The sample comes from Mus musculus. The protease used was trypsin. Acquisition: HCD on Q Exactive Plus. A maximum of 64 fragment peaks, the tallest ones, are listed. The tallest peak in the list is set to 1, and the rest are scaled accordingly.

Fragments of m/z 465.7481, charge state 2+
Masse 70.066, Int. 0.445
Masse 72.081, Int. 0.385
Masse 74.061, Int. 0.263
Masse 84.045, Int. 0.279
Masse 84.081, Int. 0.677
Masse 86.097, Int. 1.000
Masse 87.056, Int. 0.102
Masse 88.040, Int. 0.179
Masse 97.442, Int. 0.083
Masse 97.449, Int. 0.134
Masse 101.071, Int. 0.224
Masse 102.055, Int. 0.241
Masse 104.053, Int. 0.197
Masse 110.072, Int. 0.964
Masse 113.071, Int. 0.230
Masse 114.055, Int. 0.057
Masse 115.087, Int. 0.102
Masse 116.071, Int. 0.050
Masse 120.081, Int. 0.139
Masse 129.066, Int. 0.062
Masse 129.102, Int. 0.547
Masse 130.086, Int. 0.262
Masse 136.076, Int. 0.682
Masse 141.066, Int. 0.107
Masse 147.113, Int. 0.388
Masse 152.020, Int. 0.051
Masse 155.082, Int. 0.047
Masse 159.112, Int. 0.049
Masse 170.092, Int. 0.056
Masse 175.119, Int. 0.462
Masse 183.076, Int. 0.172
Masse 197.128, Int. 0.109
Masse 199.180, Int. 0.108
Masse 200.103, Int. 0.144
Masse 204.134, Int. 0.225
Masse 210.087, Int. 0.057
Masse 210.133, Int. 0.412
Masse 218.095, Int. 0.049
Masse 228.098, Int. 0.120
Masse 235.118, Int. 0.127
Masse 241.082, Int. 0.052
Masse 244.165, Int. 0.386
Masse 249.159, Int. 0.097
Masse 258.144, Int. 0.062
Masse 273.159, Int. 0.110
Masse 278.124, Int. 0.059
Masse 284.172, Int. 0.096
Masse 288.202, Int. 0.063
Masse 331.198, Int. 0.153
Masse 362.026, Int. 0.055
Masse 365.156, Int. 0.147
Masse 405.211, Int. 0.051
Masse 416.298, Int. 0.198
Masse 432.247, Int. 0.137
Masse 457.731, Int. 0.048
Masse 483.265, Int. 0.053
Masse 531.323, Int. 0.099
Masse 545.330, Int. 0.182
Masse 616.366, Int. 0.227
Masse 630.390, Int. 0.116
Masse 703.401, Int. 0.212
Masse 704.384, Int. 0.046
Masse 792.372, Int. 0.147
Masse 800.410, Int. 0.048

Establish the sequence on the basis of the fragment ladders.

The precursor appears at m/z 465.7481 with charge 2+; its neutral mass is 929.482 Da.

Here is the y series, read from the C-terminus and starting from water plus a proton (19.018):
y1 147.113: +128.095 = K
y2 244.165: +97.052 = P
y3 331.198: +87.033 = S
y4 432.247: +101.049 = T
y5 545.330: +113.083 = L/I
y6 616.366: +71.036 = A
y7 703.401: +87.035 = S
Remainder from the last y ion to MH+: 227.09 = an open gap

Starting from a proton (1.007), the b series reads from the N-terminus:
b1 141.066: +140.059 = N with the terminal +26.02
b2 228.098: +87.032 = S

Calculated mass 929.482 Da; matched peptide [Delta:H(2)C(2)]-NSSAITSPK. Caveat: nothing in these steps tells L from I.

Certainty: probable
Peak assignments: 70.066 is Imm-P, 74.061 is Imm-T, 84.081 is Imm-K-NH3, 86.097 is Imm-L/I, 87.056 is Imm-N, 113.071 is a1, 129.102 is y1-H2O, 130.086 is y1-NH3, 141.066 is b1, 147.113 is y1, 200.103 is a2, 210.087 is b2-H2O, 228.098 is b2, 244.165 is y2, 331.198 is y3, 432.247 is y4, 545.330 is y5, 616.366 is y6, 703.401 is y7